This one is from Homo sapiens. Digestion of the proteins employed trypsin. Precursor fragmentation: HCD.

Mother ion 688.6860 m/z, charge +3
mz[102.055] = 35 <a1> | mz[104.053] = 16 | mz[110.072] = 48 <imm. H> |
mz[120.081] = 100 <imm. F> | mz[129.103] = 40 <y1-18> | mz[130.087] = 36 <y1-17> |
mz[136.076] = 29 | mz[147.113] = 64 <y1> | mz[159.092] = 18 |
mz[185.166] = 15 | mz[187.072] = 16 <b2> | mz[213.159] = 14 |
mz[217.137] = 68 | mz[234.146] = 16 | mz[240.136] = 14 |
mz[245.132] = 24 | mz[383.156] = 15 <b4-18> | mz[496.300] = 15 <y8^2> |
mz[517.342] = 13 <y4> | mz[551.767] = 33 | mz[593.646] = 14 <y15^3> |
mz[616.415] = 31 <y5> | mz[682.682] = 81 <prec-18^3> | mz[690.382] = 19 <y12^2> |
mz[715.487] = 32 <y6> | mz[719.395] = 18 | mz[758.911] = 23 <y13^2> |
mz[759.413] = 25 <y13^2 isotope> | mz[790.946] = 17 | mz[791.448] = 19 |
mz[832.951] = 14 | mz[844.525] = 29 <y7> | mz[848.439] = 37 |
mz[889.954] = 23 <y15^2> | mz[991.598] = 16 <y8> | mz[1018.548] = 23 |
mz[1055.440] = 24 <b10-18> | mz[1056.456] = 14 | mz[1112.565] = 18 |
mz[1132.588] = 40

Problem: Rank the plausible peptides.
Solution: EGVDFHTSAEFEVVRTIK (confident)